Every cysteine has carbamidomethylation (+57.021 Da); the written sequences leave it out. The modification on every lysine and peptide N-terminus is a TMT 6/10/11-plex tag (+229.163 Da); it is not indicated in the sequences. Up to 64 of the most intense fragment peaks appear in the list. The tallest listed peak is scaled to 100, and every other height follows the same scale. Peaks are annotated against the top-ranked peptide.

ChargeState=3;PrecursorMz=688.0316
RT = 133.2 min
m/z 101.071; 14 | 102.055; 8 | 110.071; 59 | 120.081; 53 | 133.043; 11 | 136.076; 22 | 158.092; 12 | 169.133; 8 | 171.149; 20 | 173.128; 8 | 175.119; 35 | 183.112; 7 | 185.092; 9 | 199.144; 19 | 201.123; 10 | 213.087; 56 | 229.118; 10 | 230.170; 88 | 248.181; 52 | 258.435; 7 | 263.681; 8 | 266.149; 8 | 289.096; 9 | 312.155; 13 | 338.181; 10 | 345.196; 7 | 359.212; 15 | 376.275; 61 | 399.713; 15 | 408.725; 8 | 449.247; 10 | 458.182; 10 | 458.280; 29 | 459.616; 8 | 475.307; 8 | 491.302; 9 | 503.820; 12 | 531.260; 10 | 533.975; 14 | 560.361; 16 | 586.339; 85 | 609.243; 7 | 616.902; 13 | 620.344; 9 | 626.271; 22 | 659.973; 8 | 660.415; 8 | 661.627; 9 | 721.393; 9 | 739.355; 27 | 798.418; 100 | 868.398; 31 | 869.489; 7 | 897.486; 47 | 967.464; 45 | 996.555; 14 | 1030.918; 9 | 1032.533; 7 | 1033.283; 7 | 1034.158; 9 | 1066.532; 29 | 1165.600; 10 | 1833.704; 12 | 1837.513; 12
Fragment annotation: 175.119: y(1)+; 338.181: y(2)+; 626.271: y(4)+; 739.355: y(5)+; 868.398: y(6)+; 967.464: y(7)+; 1066.532: y(8)+; 1165.600: y(9)+; 359.212: b(1)+; 458.280: b(2)+; 586.339: b(3)+; 798.418: b(5)+; 897.486: b(6)+; 996.555: b(7)+; 158.092: y(1)-NH3+; 609.243: y(4)-NH3+; 869.489: a(6)+; 171.149: int VV-CO; 185.092: int PD-CO; 199.144: int VV; 201.123: int VE-CO; 213.087: int PD; 229.118: int VE; 289.096: int CQ; 312.155: int PDV; 101.071: immonium Q; 102.055: immonium E; 133.043: immonium C(cam); 136.076: immonium Y; 230.170: intact tag
Candidates:
- EVQPDVVVVELCQYR (almost certain)
Molecular formula: C88[13C]4H149N22[15N]O28S | Monoisotopic mass: 2061.0768 Da | Error: -1.8 ppm | Explained intensity: 61% | Bond coverage: 12 of 14 | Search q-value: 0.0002 | Observed mass: 2061.073 Da | Order not fixed by the main ion series: P4-D5, C12-Q13

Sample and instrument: The biological material was derived from Mus musculus. The sample: material: primary lung fibroblasts; tmt channels: control, hypoosmotic, hyperosmotic, low temperature, high temperature (duplicates) mixed in one run. Protein cleavage by trypsin. Note that the data were acquired on Q Exactive with HCD fragmentation.